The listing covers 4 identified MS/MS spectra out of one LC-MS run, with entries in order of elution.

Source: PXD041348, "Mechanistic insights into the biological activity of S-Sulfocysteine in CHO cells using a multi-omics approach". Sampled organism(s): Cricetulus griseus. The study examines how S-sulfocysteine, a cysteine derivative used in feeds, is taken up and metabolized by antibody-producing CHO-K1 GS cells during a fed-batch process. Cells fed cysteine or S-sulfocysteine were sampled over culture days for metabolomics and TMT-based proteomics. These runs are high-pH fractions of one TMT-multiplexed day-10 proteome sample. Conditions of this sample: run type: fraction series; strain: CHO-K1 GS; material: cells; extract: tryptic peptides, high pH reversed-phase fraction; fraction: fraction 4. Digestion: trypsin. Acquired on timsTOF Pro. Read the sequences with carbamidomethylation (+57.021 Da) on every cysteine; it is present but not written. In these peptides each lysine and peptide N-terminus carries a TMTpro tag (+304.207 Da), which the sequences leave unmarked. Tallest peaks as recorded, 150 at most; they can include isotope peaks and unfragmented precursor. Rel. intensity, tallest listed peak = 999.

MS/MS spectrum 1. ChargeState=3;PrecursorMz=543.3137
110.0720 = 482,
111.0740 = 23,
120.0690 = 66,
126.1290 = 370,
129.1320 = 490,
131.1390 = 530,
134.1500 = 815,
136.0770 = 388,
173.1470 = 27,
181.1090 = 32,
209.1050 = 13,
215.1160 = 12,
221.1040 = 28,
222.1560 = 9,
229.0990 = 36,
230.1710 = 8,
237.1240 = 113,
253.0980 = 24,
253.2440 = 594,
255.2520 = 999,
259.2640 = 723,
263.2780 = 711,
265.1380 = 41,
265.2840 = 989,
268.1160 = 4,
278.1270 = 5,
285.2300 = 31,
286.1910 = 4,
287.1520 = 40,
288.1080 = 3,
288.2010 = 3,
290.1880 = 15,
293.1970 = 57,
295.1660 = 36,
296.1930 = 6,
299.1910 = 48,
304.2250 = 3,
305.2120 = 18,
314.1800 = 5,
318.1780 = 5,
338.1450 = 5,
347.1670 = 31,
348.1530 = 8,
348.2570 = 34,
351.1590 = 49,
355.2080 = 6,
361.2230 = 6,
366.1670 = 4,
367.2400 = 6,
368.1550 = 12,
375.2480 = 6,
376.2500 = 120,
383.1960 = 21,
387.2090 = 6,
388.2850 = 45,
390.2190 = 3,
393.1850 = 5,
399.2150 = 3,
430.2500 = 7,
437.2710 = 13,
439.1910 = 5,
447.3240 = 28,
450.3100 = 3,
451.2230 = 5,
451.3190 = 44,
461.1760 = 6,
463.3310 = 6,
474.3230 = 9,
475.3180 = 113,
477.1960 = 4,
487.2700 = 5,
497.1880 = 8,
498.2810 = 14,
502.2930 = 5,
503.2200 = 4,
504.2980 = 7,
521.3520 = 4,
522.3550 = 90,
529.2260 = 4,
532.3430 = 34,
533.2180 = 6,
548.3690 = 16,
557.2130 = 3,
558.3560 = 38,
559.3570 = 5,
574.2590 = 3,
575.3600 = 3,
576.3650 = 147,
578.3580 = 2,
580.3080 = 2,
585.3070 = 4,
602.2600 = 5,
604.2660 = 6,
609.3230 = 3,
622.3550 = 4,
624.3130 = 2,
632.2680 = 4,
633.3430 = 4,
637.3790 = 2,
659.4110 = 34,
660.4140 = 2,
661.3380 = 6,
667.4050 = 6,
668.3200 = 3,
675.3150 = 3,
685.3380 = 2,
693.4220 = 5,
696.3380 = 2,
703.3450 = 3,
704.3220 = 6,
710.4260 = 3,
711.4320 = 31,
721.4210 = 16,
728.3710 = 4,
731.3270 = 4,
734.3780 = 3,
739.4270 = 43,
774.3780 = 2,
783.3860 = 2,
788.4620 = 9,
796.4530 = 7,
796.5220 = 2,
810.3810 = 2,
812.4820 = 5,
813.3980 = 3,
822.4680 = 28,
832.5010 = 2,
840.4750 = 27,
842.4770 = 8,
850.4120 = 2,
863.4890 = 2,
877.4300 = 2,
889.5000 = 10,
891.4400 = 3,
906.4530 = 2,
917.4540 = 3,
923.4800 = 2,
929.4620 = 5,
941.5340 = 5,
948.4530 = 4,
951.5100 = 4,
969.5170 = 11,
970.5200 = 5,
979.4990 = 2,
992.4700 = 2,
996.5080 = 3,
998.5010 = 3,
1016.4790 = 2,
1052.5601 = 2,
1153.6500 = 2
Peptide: AVTYTEHAK (98%)
Formula: C61[13C]14H120N14[15N]4O21 | Bond coverage: 8 of 8 | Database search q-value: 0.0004 | Termini: one end was not made by the enzyme | Order not shown by the fragments: none
Ions assigned: 451.32 y1 +K, 522.36 y2 +A, 659.41 y3 +H, 788.46 y4 +E, 889.50 y5 +T, 1052.56 y6 +Y, 376.25 b1 +A, 475.32 b2 +V, 576.37 b3 +T, 739.43 b4 +Y, 840.48 b5 +T, 969.52 b6 +E, 558.36 b3-H2O, 721.42 b4-H2O, 822.47 b5-H2O, 951.51 b6-H2O, 580.31 b8-H2O++, 348.26 a1, 447.32 a2, 548.37 a3, 711.43 a4, 812.48 a5, 338.15 int EHA, 348.15 int TYT-H2O, 366.17 int TYT, 368.16 int TEH, 439.19 int TEHA, 110.07 H immonium, 136.08 Y immonium, 305.21 cleaved tag, 126.13 tag reporter, 129.13 tag reporter, 131.14 tag reporter, 134.15 tag reporter, 111.07 H immonium isotope, 559.36 b3-H2O isotope, 660.41 y3 isotope, 970.52 b6 isotope

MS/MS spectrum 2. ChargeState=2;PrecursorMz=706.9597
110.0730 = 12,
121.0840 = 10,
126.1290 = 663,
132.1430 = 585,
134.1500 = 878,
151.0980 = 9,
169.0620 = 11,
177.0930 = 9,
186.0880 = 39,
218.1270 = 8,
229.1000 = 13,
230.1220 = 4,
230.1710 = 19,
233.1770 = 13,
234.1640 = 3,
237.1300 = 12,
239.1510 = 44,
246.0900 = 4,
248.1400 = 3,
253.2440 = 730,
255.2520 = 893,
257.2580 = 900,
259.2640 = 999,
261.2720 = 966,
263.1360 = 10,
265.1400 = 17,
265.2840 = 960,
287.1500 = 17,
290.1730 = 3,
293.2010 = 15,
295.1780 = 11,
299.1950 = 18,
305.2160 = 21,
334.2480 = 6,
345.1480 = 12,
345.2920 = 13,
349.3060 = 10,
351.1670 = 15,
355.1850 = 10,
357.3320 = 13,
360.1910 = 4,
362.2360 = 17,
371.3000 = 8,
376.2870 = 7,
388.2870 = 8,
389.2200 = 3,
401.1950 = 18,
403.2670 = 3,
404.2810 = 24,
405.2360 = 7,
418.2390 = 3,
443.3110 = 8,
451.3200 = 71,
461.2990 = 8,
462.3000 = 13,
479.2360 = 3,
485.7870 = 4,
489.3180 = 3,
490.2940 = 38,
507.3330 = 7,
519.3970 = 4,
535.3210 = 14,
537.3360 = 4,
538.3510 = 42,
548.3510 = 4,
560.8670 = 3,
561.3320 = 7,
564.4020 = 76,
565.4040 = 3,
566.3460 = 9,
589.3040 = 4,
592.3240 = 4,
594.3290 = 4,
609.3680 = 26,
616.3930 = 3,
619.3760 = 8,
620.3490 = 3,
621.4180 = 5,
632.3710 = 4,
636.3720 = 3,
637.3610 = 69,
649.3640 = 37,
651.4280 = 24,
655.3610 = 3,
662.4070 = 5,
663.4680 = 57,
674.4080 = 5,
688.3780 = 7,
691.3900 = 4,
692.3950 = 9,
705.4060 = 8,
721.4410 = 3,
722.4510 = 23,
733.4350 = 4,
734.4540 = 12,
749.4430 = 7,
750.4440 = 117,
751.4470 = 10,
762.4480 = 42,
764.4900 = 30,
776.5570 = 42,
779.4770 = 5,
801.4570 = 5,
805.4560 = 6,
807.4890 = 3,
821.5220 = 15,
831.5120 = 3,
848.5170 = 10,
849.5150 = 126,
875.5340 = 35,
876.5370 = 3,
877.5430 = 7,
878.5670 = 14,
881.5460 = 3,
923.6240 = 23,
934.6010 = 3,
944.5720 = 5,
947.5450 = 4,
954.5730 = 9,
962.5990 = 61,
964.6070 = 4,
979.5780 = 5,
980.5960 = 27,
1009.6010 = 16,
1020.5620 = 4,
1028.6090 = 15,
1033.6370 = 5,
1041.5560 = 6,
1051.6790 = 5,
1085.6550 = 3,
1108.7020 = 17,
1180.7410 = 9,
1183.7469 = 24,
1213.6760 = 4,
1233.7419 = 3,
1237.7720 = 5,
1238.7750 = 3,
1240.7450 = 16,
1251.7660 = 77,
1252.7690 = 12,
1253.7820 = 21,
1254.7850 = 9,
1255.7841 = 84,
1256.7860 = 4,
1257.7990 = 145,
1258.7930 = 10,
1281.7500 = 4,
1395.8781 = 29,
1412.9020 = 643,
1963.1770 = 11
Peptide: GQFLVLK (85%)
Formula: C55[13C]14H115N11[15N]4O15 | Bond coverage: 6 of 6 | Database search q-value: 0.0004 | Termini: one end was not made by the enzyme | Order not shown by the fragments: none
Ions assigned: 451.32 y1 +K, 564.40 y2 +L, 663.47 y3 +V, 776.56 y4 +L, 923.62 y5 +F, 1051.68 y6 +Q, 362.24 b1 +G, 490.29 b2 +Q, 637.36 b3 +F, 750.44 b4 +L, 849.52 b5 +V, 962.60 b6 +L, 831.51 b5-H2O, 462.30 a2, 609.37 a3, 722.45 a4, 821.52 a5, 934.60 a6, 1412.90 parent, 305.22 cleaved tag, 126.13 tag reporter, 132.14 tag reporter, 134.15 tag reporter, 565.40 y2 isotope, 751.45 b4 isotope

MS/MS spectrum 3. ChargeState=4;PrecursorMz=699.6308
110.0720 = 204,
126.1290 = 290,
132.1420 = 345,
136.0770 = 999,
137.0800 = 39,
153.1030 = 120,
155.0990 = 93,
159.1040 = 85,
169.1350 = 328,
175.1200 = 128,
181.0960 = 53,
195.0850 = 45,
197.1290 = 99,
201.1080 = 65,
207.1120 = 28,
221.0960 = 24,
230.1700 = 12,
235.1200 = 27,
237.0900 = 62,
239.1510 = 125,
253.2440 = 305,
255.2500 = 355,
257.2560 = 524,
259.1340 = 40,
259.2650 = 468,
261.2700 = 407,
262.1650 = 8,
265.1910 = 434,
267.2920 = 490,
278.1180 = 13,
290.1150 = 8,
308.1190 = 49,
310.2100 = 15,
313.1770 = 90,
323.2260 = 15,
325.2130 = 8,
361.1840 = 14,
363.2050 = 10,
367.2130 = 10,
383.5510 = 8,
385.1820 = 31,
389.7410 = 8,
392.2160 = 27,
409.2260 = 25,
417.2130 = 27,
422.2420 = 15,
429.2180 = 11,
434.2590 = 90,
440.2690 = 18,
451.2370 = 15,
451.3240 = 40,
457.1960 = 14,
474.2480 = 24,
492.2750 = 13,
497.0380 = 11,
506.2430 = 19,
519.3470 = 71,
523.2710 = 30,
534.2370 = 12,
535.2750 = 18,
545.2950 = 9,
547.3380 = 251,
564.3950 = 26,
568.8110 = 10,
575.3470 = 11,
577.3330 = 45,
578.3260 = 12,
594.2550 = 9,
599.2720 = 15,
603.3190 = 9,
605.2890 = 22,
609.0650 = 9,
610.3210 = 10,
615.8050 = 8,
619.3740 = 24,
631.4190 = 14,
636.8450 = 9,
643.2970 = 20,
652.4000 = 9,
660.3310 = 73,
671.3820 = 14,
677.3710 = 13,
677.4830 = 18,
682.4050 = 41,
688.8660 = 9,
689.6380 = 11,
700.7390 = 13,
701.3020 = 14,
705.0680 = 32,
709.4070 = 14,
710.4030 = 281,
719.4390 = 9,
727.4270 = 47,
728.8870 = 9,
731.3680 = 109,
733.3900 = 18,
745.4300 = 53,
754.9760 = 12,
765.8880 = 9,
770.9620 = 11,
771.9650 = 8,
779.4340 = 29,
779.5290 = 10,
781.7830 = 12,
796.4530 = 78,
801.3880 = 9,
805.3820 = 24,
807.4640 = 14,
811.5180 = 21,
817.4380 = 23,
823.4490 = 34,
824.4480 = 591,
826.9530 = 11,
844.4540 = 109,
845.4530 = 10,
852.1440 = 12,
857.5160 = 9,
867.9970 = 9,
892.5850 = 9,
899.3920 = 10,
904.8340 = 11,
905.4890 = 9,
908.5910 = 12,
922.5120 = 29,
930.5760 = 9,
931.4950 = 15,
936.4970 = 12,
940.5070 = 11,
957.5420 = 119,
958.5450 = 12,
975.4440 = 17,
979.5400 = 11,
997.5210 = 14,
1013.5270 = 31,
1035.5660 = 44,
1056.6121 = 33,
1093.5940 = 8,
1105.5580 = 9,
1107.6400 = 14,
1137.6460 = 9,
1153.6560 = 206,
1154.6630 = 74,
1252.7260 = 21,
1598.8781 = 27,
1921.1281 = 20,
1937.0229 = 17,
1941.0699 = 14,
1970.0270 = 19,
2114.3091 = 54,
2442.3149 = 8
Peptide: ELYNPMALYGSVPVLLAHNPHR (99%)
Formula: C122[13C]7H200N32[15N]2O33S | Bond coverage: 14 of 21 | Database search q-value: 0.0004 | Termini: one end was not made by the enzyme | Order not shown by the fragments: P5-S11, P20-H21
Ions assigned: 175.12 y1 +R, 409.23 y3 +PH, 523.27 y4 +N, 660.33 y5 +H, 731.37 y6 +A, 844.45 y7 +L, 957.54 y8 +L, 1056.61 y9 +V, 1153.66 y10 +P, 577.33 y10++, 1252.73 y11 +V, 434.26 b1 +E, 547.34 b2 +L, 710.40 b3 +Y, 824.45 b4 +N, 506.24 y4-NH3, 643.30 y5-NH3, 940.51 y8-NH3, 1105.56 b7-H2O, 519.35 a2, 682.41 a3, 796.45 a4, 310.21 int PVL, 110.07 H immonium, 136.08 Y immonium, 126.13 tag reporter, 132.14 tag reporter, 137.08 Y immonium isotope, 845.45 y7 isotope, 958.55 y8 isotope, 1154.66 y10 isotope

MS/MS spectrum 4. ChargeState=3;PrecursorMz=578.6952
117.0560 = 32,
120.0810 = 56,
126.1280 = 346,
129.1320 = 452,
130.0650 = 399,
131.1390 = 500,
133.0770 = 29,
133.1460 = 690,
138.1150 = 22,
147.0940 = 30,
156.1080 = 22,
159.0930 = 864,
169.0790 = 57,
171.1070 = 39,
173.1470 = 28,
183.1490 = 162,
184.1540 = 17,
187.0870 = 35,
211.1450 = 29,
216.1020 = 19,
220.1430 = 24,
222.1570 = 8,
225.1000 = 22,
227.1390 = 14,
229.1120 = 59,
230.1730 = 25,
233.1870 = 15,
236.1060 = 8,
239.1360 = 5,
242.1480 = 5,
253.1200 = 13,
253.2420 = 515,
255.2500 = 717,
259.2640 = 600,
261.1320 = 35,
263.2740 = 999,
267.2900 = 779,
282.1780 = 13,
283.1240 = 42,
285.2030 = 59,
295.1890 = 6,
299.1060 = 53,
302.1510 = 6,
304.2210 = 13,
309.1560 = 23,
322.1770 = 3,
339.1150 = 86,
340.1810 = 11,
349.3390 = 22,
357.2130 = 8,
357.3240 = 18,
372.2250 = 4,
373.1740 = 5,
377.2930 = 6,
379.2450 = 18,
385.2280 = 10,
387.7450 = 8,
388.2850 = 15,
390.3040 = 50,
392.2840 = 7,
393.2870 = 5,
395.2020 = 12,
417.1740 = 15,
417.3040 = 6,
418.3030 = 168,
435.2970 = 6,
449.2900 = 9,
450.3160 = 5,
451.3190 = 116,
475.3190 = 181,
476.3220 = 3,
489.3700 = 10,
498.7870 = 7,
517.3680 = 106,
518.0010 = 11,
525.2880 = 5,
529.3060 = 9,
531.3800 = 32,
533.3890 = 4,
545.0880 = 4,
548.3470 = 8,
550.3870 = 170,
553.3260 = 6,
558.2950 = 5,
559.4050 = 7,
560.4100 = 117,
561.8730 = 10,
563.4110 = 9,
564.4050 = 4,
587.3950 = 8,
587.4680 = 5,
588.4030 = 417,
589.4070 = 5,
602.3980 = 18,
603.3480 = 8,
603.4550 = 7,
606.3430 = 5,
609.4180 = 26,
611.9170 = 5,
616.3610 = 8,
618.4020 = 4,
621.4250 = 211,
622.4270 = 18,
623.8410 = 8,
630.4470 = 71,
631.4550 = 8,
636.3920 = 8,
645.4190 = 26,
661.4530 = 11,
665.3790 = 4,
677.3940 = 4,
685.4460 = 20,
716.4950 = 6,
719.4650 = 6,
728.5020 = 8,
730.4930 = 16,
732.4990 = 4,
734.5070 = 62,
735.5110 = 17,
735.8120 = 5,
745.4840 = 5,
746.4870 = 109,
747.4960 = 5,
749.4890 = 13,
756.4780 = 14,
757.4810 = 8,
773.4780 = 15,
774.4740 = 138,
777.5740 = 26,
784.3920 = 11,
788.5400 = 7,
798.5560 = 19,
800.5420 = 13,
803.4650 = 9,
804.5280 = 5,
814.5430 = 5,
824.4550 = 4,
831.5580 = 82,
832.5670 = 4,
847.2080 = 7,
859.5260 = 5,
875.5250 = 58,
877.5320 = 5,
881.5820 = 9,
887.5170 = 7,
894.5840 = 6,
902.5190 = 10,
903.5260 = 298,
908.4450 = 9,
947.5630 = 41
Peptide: LGIWEPLAVK (99%)
Formula: C71[13C]14H138N14[15N]4O19 | Bond coverage: 7 of 9 | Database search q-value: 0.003 | Termini: one end was not made by the enzyme | Order not shown by the fragments: L1-G2, W4-E5
Ions assigned: 451.32 y1 +K, 550.39 y2 +V, 621.43 y3 +A, 734.51 y4 +L, 831.56 y5 +P, 475.32 b2 +LG, 588.40 b3 +I, 903.53 b5 +WE, 716.50 y4-H2O, 756.48 b4-H2O, 390.30 a1, 560.41 a3, 875.53 a5, 282.18 int PLA, 159.09 W immonium, 126.13 tag reporter, 129.13 tag reporter, 131.14 tag reporter, 133.15 tag reporter, 476.32 b2 isotope, 589.41 b3 isotope, 622.43 y3 isotope, 735.51 y4 isotope, 757.48 b4-H2O isotope, 832.57 y5 isotope